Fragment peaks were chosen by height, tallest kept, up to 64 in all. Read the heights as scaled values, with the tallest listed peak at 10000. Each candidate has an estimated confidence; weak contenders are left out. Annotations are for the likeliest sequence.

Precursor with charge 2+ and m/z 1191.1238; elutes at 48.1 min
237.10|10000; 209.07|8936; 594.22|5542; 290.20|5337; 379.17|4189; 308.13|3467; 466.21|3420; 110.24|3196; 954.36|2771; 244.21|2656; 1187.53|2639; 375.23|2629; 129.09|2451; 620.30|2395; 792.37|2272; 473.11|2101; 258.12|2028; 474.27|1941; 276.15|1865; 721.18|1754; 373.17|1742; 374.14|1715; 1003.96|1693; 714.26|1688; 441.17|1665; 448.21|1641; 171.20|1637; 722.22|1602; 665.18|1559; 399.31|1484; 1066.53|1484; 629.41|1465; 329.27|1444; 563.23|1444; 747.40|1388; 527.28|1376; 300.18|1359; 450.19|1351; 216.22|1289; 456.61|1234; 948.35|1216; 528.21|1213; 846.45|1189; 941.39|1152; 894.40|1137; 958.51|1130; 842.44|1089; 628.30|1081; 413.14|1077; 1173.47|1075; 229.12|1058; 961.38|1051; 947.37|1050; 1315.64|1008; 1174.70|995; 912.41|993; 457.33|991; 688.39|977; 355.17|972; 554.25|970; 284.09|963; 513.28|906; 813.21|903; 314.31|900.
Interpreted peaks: 276.15 (y2), 375.23 (y3), 474.27 (y4), 747.40 (y7), 846.45 (y8), 961.38 (y9), 1187.53 (y11), 1315.64 (y12), 894.40 (y16++), 958.51 (y17++), 237.10 (b2), 308.13 (b3), 379.17 (b4), 466.21 (b5), 1066.53 (b10), 129.09 (y1-H2O), 258.12 (y2-H2O), 290.20 (b3-H2O), 448.21 (b5-H2O), 209.07 (a2), 792.37 (a8), 594.22 (b6 or y11++)
Ranked matches:
#1 HVAASKPEFVKPEDVSADVVEK - confident
Modifications: none | Molecular formula: C106H169N27O35 | Calculated mass: 2380.2274 Da | Intensity explained: 53% | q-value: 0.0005 | Neutral mass: 2380.233 Da | Peptide ends: one end was not made by the enzyme

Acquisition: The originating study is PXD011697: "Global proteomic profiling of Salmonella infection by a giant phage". The sample was sourced from Salmonella phage SPN3US. Sample details: material: cells; medium: M9CA medium with glucose. The proteins had been digested by trypsin. MS instrument: Orbitrap Fusion Lumos. Fragment masses are of low resolution, good to about 0.5 m/z.